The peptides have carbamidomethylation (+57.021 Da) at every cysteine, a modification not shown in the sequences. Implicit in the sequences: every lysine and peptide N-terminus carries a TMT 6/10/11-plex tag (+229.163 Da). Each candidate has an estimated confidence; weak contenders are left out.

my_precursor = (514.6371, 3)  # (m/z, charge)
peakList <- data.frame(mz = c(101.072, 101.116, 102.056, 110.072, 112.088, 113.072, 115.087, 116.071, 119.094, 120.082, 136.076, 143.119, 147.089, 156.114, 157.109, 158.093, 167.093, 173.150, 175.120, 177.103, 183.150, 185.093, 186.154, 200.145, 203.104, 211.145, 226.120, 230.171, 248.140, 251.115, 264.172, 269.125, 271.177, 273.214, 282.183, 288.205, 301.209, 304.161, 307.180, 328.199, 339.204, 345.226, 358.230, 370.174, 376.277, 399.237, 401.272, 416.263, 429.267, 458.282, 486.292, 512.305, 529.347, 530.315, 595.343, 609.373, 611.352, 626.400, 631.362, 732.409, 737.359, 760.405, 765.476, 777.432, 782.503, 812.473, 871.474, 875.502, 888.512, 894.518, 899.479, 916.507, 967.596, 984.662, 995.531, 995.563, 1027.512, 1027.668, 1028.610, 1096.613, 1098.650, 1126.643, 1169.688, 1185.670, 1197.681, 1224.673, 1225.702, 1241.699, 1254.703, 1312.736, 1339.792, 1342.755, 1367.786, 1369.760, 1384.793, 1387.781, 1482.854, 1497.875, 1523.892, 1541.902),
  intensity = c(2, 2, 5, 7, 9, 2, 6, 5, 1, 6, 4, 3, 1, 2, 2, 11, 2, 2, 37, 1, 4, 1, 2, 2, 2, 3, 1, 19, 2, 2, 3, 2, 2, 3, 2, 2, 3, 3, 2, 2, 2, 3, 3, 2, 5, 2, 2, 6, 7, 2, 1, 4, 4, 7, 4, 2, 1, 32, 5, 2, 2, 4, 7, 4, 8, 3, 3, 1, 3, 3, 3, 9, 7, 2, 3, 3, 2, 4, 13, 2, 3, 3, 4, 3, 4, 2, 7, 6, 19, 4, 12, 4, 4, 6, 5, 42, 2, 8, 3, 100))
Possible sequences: {"AGATTERPLAGLR": "confident"}
Mods: only the fixed ones | Molecular formula: C63[13C]4H117N20[15N]O20 | Calculated mass: 1540.8888 Da | Matched intensity: 62% | Bonds covered: 12 of 12 | Protein: Glutamyl-tRNA(Gln) amidotransferase subunit A (gatA, Q0KFF8) | Position in protein: 262-274 | Order taken from the database: none
Assigned peaks:
* 102.056 = imm(E)
* 112.088 = imm(R-NH3)
* 157.109 = y1-H2O
* 158.093 = y1-NH3
* 175.120 = y1
* 230.171 = whole tag
* 271.177 = y2-NH3
* 273.214 = a1
* 282.183 = int(PLA)
* 288.205 = y2
* 301.209 = b1
* 328.199 = y3-NH3
* 339.204 = int(PLAG)
* 345.226 = y3
* 358.230 = b2
* 399.237 = y4-NH3
* 401.272 = a3
* 416.263 = y4
* 429.267 = b3
* 512.305 = b4-H2O
* 529.347 = y5
* 530.315 = b4
* 609.373 = y6-NH3
* 626.400 = y6
* 631.362 = b5
* 732.409 = a6
* 760.405 = b6
* 765.476 = y7-NH3
* 782.503 = y7
* 888.512 = a7
* 894.518 = y8-NH3
* 899.479 = b7-NH3
* 916.507 = b7
* 1096.613 = y10-NH3
* 1098.650 = a9
* 1126.643 = b9
* 1169.688 = a10
* 1197.681 = b10
* 1224.673 = y12-NH3
* 1241.699 = y12
* 1254.703 = b11
* 1339.792 = a12
* 1367.786 = b12
* 1541.902 = prec

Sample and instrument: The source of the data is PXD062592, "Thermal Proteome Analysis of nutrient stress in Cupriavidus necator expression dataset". organism=Cupriavidus necator H16. Experimental condition: strain: H16; material: cells. Proteins were subjected to digestion with trypsin. Acquired on Q Exactive. Multiply charged fragments may be listed at their singly charged m/z, since the data were charge-deconvoluted.